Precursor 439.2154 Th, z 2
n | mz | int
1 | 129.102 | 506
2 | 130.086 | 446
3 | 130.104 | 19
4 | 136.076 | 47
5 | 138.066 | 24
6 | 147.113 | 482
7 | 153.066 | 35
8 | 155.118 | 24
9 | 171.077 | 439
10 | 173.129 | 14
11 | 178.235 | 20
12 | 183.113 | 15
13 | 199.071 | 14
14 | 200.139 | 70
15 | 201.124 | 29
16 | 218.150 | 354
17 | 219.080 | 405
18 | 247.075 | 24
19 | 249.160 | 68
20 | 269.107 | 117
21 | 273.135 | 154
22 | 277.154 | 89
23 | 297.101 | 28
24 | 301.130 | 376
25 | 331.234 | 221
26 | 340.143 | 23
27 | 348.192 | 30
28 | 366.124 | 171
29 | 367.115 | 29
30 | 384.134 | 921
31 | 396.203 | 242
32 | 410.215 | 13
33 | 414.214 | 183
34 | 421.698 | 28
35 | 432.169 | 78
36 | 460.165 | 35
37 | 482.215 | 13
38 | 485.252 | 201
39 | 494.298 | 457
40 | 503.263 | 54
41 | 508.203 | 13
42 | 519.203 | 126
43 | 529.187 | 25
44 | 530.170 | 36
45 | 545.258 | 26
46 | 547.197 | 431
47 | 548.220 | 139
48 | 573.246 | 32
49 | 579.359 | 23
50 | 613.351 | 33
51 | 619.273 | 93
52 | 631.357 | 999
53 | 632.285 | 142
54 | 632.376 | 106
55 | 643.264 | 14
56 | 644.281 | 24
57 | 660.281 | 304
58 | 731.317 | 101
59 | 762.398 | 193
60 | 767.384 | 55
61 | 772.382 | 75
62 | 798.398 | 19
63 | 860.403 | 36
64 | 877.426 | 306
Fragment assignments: y1 +K at 147.113 | y2 +A at 218.150 | y3 +L at 331.234 | y4 +Y at 494.298 | y5 +H at 631.357 | y6 +M at 762.398 | b2 +DM at 247.075 | b3 +H at 384.134 | b4 +Y at 547.197 | b5 +L at 660.281 | b6 +A at 731.317 | y1-H2O at 129.102 | y1-NH3 at 130.086 | y2-H2O at 200.139 | y2-NH3 at 201.124 | b3-H2O at 366.124 | b4-H2O at 529.187 | a2 at 219.080 | a4 at 519.203 | a5 at 632.285 | prec at 877.426 | int(YL-CO) at 249.160 | int(MH) at 269.107 | int(HY-CO) at 273.135 | int(YL) at 277.154 | int(HY) at 301.130 | int(YLA) at 348.192 | int(HYL) at 414.214 | int(MHY) at 432.169 | int(HYLA) at 485.252 | int(MHYL) at 545.258 | immonium Y at 136.076 | y1-H2O M+1 at 130.104
Hits:
  DMHYLAK 99%
Monoisotopic mass: 876.4164 Da; Precursor mass error: -0.1 ppm; Order not fixed by the main ion series: none

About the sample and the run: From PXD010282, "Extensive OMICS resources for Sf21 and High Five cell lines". Organisms in this study: Spodoptera frugiperda and Trichoplusia ni. Sample conditions: strain: High Five; material: cells; extract: tryptic peptides, high pH reversed-phase prefractionated; method: MaxQuant Andromeda peak list, HCD FTMS. Proteins were cut into peptides with trypsin. These are deconvoluted peaks, so an ion of higher charge, the precursor included, can appear at its 1+ m/z.